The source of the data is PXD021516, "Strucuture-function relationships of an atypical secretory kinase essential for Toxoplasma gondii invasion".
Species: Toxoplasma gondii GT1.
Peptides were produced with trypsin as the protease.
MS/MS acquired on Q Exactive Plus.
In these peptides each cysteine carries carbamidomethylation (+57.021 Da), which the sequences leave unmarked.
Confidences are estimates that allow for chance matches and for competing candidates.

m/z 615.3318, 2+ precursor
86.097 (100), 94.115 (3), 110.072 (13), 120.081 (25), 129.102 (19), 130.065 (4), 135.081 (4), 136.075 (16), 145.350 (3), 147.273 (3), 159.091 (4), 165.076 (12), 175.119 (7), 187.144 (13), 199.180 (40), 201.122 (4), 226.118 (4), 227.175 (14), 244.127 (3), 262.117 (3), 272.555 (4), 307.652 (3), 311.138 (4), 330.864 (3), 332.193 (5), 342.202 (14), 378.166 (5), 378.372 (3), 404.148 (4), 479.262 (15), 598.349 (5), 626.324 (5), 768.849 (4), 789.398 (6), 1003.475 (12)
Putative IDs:
1. LLDVYFFANK	confident
Chemical formula: C61H88N12O15; Precursor error: -0.1 ppm; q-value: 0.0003; Source protein: Glutamate/leucine/phenylalanine/valine dehydrogenase family protein (TGGT1_249390, S7W941); Residues whose order the peaks leave open: A8-K10
Identified fragments: imm L/I = 86.097 | a2 = 199.180 | imm F = 120.081 | y1-H2O = 129.102 | imm Y = 136.075 | y4 = 479.262 | b3 = 342.202 | b2 = 227.175 | y8 = 1003.475 | y6 = 789.398 | y3 = 332.193 | int(DVY) = 378.166 | y5 = 626.324 | int(YF) = 311.138 | y2-NH3 = 244.127